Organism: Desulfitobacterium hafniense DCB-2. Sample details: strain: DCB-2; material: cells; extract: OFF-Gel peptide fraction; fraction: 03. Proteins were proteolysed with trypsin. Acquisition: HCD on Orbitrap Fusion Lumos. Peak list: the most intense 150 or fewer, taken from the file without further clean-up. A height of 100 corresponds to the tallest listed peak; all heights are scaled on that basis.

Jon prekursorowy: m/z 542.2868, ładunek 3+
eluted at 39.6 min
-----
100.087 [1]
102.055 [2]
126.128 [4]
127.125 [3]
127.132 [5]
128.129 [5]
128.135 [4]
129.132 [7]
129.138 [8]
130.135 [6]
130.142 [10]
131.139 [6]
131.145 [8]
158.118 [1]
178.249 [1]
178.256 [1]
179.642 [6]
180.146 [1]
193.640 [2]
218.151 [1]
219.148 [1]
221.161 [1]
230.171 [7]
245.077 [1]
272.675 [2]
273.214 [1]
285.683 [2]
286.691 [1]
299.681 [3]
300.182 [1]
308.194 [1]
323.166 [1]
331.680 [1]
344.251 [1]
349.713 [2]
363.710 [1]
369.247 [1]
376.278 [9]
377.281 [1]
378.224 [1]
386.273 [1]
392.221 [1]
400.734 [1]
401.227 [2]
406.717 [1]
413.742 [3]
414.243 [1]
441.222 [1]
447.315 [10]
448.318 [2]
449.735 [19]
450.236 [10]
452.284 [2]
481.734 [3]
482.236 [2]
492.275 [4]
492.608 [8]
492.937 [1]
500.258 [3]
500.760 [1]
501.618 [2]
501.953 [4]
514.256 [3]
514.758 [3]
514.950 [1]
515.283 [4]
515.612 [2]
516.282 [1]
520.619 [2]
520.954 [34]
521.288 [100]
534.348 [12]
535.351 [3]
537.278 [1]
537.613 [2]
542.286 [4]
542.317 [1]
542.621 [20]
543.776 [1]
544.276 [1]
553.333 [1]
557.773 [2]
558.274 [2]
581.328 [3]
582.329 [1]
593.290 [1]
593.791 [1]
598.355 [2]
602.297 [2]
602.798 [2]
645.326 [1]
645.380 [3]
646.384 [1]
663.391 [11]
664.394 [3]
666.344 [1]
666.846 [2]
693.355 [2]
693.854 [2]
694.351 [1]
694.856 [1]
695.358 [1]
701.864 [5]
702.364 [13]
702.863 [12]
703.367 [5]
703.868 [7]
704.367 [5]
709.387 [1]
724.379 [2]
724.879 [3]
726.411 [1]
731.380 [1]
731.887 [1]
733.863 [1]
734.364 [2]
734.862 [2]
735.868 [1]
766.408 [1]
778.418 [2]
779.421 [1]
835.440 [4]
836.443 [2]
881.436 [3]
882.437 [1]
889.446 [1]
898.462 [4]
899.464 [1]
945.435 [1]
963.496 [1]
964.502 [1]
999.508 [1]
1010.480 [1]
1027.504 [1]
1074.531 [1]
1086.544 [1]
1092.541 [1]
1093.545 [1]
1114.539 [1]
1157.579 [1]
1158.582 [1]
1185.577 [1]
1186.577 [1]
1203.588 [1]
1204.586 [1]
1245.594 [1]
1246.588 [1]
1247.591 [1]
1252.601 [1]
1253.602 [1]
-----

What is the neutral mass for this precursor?
M = (m/z − 1.00728) × 3 = 1623.839 Da.

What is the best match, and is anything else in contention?
[+229.1629]-RM[+15.9949]EQGDESAK[+229.1629] 99%

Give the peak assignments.
immonium E = 102.06; reporter ion = 126.13; reporter ion = 127.13; reporter ion = 127.13; reporter ion = 128.13; reporter ion = 128.14; reporter ion = 129.13; reporter ion = 129.14; reporter ion = 130.14; reporter ion = 130.14; reporter ion = 131.14; reporter ion = 131.15; b1++ = 193.64; tag ion = 230.17; b3-NH3++ = 323.17; b3++ = 331.68; y1 = 376.28; y1 iso1 = 377.28; b1 = 386.27; y2 = 447.32; y2 iso1 = 448.32; b6++ = 481.73; b6++ iso1 = 482.24; precursor-CH4SO+++ = 520.95; y3 = 534.35; y3 iso1 = 535.35; precursor+++ = 542.29; b3-CH4SO = 598.36; b3-NH3 = 645.33; y4-H2O = 645.38; y4-H2O iso1 = 646.38; y4 = 663.39; y4 iso1 = 664.39; b4-CH4SO = 726.41; y5 = 778.42; y5 iso1 = 779.42; y6 = 835.44; y6 iso1 = 836.44; b6-CH4SO = 898.46; b6-CH4SO iso1 = 899.46; b6-NH3 = 945.44; y7 = 963.50; y7 iso1 = 964.50; b7-CH4SO = 1027.50; y8-H2O = 1074.53; y8 = 1092.54; y8 iso1 = 1093.55; b8-CH4SO = 1114.54; b9-CH4SO = 1185.58

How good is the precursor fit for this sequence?
+5.8 ppm, based on a calculated m/z of 542.2837.